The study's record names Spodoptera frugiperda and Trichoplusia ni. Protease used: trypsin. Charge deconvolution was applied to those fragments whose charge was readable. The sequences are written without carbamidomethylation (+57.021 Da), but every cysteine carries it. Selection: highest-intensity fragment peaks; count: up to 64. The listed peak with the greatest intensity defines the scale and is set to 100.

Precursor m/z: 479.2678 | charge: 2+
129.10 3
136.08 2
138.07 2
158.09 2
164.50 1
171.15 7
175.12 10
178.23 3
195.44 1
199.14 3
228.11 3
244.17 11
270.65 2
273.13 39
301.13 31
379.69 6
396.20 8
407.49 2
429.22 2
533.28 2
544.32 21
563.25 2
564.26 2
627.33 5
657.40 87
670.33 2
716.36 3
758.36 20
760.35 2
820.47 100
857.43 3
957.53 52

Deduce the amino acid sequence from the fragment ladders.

Neutral precursor mass: 956.521 Da, from m/z 479.2678 at charge 2+.

We read the y series from the C-terminus, starting from water plus a proton (19.018):
y1 175.12: +156.10 = R
y 544.32: +369.20 = a gap, left open
y 657.40: +113.08 = L/I
y 820.47: +163.07 = Y
MH+ exceeds the last y ion by 137.06, corresponding to H

b ladder as read from the N-terminus, with a proton (1.007) as the base:
b2 301.13: +300.12 = a gap that fits H + Y, or N + W (order open)
b 670.33: +369.20 = a gap, left open
Last b ion to MH+ minus water: 269.19 = a gap that fits L/I + R (order open)

Across the two ladders, b 670.33 to the complement of y 544.32: 256.11 = maybe Q + Q
Across the two ladders, b 670.33 to the complement of y 175.12: 113.09 = L/I

Together the steps give HYL[256.11]LR, with each open stretch written as its mass. Any L could be I.

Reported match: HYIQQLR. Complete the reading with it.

256.11: QQ, 256.117 by calculation
Peptide mass: 956.519 Da (calculated).

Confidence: 99%
What each peak is: 136.08 -> immonium Y, 158.09 -> y1-NH3, 175.12 -> y1, 273.13 -> a2, 301.13 -> b2, 396.20 -> b3-H2O, 544.32 -> y4, 657.40 -> y5, 670.33 -> b5, 820.47 -> y6, 957.53 -> precursor